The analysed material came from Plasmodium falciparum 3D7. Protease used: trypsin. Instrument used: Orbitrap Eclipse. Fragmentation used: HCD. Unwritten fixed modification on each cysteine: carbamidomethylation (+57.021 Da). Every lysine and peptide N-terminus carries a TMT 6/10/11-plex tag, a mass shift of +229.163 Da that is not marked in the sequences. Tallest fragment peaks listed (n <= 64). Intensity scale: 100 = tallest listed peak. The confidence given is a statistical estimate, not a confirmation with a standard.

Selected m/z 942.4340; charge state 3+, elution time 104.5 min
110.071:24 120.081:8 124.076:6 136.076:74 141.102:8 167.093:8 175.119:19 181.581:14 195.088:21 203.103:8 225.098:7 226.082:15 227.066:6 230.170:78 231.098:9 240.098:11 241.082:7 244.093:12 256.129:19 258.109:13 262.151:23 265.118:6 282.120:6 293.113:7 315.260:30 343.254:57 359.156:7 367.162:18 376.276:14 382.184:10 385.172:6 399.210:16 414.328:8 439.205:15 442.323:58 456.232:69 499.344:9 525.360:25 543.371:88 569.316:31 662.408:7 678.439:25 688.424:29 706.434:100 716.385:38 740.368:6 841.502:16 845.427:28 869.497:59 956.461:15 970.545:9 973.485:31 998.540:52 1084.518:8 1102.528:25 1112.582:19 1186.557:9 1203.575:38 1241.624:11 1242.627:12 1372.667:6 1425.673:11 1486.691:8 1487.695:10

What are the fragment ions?
175.12 y1; 262.15 y2; 399.21 y3; 456.23 y4; 569.32 y5; 716.39 y6; 845.43 y7; 973.49 y8; 1102.53 y9; 1203.58 y10; 343.25 b1; 442.32 b2; 543.37 b3; 706.43 b4; 869.50 b5; 998.54 b6; 1112.58 b7; 1241.62 b8; 382.18 y3-17; 439.21 y4-17; 956.46 y8-17; 1084.52 y9-18; 1186.56 y10-17; 1486.69 y13-98; 525.36 b3-18; 688.42 b4-18; 1425.67 b10-98; 315.26 a1; 414.33 a2; 678.44 a4; 841.50 a5; 970.55 a6; 167.09 internal GH-28; 195.09 internal GH; 203.10 internal TE-28; 225.10 internal HS; 226.08 internal EN-18; 231.10 internal TE; 240.10 internal EQ-18; 244.09 internal EN; 258.11 internal EQ; 265.12 internal TY; 282.12 internal GHS; 293.11 internal YE; 359.16 internal TEQ; 110.07 imm. H; 120.08 imm. F; 136.08 imm. Y; 230.17 tag ion; 1242.63 b8 13C; 1487.70 y13-98 13C

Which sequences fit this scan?
IVTYYENEDS[Phospho]VTEQEFIGHSR - secure, 98%

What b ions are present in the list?
b1, b2, b3, b4, b5, b6, b7 and b8.